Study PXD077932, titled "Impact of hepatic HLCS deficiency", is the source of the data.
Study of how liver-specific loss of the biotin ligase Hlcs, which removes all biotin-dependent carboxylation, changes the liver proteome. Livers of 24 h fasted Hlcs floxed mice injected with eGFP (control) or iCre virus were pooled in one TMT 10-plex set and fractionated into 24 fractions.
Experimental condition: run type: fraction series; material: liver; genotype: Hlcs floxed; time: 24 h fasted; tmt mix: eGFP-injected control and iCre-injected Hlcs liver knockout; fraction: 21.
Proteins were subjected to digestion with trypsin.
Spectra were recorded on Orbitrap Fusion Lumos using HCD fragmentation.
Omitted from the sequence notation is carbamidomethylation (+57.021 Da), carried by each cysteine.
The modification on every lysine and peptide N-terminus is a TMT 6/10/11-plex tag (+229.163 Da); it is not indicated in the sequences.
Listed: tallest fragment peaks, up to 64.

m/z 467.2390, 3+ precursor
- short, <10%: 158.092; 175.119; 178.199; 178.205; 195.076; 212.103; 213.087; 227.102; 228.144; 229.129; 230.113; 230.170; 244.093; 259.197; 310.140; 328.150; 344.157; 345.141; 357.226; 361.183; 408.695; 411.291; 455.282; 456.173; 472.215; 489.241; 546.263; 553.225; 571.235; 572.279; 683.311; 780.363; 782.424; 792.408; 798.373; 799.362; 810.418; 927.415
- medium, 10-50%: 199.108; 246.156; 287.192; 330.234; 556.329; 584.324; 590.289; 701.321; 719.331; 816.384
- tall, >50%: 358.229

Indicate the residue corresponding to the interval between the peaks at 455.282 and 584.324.
The step is 129.042; glutamate (E) has residue mass 129.043 and matches it.

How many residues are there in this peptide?
Number of residues: 11.

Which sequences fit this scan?
GAPEPETQDAR
P(correct): 99%
Other candidates: -

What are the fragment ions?
158.092 = y(1)-NH3+, 175.119 = y(1)+, 199.108 = int. PE-CO, 212.103 = int. TQ-H2O, 227.102 = int. PE, 228.144 = y(2)-H2O+, 229.129 = y(2)-NH3+, 230.113 = int. TQ, 230.170 = tag ion, 244.093 = int. QD, 246.156 = y(2)+, 259.197 = a(1)+, 287.192 = b(1)+, 310.140 = int. PET-H2O, 328.150 = int. PET, 330.234 = a(2)+, 344.157 = y(3)-NH3+, 345.141 = int. TQD, 358.229 = b(2)+, 361.183 = y(3)+, 408.695 = y(7)++, 455.282 = b(3)+, 472.215 = y(4)-NH3+, 489.241 = y(4)+, 556.329 = a(4)+, 571.235 = int. PETQD, 572.279 = y(5)-H2O+, 584.324 = b(4)+, 590.289 = y(5)+, 701.321 = y(6)-H2O+, 719.331 = y(6)+, 782.424 = a(6)+, 792.408 = b(6)-H2O+, 798.373 = y(7)-H2O+, 799.362 = y(7)-NH3+, 810.418 = b(6)+, 816.384 = y(7)+, 927.415 = y(8)-H2O+

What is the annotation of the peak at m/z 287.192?
m/z 287.192, ion b(1)+, the first residue (G), charge 1+.

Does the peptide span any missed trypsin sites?
No missed cleavages.